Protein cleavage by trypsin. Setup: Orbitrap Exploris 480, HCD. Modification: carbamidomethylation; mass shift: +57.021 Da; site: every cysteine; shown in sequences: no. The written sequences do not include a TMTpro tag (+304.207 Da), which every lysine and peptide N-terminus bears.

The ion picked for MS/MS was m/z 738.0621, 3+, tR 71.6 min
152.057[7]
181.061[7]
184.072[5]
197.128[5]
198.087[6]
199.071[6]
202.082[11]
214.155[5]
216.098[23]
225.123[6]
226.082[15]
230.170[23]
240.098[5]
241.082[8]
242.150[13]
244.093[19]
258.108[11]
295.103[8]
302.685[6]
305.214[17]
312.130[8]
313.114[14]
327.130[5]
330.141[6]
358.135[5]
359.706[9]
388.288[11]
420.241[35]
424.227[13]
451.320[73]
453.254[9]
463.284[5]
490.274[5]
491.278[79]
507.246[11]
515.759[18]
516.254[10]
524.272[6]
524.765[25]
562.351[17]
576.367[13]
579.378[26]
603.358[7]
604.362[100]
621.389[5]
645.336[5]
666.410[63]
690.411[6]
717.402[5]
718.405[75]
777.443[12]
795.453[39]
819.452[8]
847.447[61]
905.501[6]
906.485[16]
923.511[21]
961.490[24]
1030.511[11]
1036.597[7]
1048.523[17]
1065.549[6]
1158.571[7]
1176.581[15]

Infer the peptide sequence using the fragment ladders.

Charge 3+ and m/z 738.0621 put the neutral mass of the precursor at 2211.164 Da.

y series | from C-terminus | start H2O + H+ (19.018):
y1 451.320: +432.302 = K(+304.21)
y2 579.378: +128.058 = Q
y3 666.410: +87.032 = S
y4 795.453: +129.043 = E
y5 923.511: +128.058 = Q
y6 1036.597: +113.086 = L/I
Intact peptide (MH+) less the final y ion: 1175.57 = a gap (residues unknown)

b ladder from the N-terminus, baseline proton = 1.007:
b1 420.241: +419.234 = D with the terminal +304.21
b2 491.278: +71.037 = A
b3 604.362: +113.084 = L/I
b4 718.405: +114.043 = N
b5 847.447: +129.042 = E
b6 961.490: +114.043 = N
b7 1048.523: +87.033 = S
b8 1176.581: +128.058 = Q

The matching peptide is DALNENSQLQESQK; 2211.163 Da is its calculated mass. Caveat: nothing in these steps tells L from I.

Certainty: very high
Matched peaks:
184.07	int. NS-H2O
198.09	int. SQ-H2O
202.08	int. NS
214.16	int. QL-CO
216.10	int. SQ
226.08	int. NE-H2O
240.10	int. QE-H2O
242.15	int. QL
244.09	int. NE
258.11	int. QE
305.21	tag ion
312.13	int. NSQ-H2O
330.14	int. NSQ
358.14	int. NEN
420.24	b1
451.32	y1
453.25	y5-H2O++
463.28	a2
491.28	b2
562.35	y2-NH3
576.37	a3
579.38	y2
604.36	b3
666.41	y3
690.41	a4
718.41	b4
777.44	y4-H2O
795.45	y4
819.45	a5
847.45	b5
905.50	y5-H2O
906.49	y5-NH3
923.51	y5
961.49	b6
1030.51	b7-H2O
1036.60	y6
1048.52	b7
1158.57	b8-H2O
1176.58	b8